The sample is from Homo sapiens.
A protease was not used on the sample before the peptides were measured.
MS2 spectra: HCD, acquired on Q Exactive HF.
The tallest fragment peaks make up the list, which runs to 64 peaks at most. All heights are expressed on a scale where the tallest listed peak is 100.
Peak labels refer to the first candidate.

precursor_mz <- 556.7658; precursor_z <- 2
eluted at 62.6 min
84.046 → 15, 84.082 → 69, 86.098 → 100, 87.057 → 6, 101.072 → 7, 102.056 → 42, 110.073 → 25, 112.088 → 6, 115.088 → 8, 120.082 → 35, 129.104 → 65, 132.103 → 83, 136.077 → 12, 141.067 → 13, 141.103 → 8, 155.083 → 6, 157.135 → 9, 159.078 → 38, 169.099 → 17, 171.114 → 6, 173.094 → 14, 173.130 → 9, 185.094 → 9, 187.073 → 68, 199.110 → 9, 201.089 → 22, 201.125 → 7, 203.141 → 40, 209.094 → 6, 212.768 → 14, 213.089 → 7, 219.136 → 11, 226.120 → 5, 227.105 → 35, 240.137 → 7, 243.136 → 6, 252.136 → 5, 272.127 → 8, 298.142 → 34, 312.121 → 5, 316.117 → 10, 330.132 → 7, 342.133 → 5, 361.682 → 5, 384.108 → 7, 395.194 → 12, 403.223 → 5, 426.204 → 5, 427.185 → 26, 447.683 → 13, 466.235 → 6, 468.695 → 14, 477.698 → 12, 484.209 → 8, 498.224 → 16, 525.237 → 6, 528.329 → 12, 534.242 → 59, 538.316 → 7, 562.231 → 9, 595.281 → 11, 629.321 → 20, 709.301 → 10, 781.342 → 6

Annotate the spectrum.
132.103: y1
203.141: y2
403.223: y4
629.321: y6
187.073: b2
316.117: b3
484.209: b5
781.342: b8
159.078: a2
272.127: AEA internal
298.142: EPA internal
312.121: EAE-H2O internal
330.132: EAE internal
395.194: EPAP internal
427.185: EEPA internal
466.235: PAPEA internal
498.224: PEAEA internal
595.281: PAPEAE internal
84.046: imm. E-H2O
86.098: imm. L/I
102.056: imm. E

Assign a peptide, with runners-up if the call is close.
- GEEPAPEAEAL (confidence 99%)

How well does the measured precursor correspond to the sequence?
With a calculated m/z of 556.7589, the error comes to +12.3 ppm.